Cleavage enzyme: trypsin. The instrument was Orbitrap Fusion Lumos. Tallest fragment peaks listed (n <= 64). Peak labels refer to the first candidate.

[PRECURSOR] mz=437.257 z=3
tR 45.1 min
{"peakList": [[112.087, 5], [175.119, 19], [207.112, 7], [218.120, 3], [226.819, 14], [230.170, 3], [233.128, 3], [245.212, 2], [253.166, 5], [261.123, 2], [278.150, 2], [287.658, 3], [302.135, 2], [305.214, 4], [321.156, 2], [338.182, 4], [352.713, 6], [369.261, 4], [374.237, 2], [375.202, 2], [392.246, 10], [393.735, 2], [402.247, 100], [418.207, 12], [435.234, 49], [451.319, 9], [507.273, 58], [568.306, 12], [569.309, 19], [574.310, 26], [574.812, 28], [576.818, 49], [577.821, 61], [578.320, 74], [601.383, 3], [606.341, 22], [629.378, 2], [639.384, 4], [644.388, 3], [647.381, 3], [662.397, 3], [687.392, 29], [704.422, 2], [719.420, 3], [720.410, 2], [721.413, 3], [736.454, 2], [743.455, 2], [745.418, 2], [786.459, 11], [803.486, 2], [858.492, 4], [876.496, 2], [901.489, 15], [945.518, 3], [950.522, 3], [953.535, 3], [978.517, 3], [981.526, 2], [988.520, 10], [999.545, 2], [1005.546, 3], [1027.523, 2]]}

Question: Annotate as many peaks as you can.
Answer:
175.119	y1+ +R
338.182	y2+ +Y
435.234	y3+ +P
218.120	y3++
704.422	y5+ +LR
352.713	y5++
803.486	y6+ +V
402.247	y6++
392.246	b1+ +[TMTpro]-S
507.273	b2+ +D
606.341	b3+ +V
719.420	b4+ +L
321.156	y2-NH3+
418.207	y3-NH3+
574.310	y4-NH3+
287.658	y4-NH3++
687.392	y5-NH3+
786.459	y6-NH3+
393.735	y6-NH3++
901.489	y7-NH3+
858.492	b5-NH3+
233.128	int. PY-CO
261.123	int. PY
369.261	int. VLR
112.087	imm R-NH3
305.214	intact tag

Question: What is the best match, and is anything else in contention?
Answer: [TMTpro]-SDVLRPYR
ID confidence: 0.99

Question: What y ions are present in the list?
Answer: y1, y2, y3, y5 and y6.

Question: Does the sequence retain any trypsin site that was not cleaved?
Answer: No, none.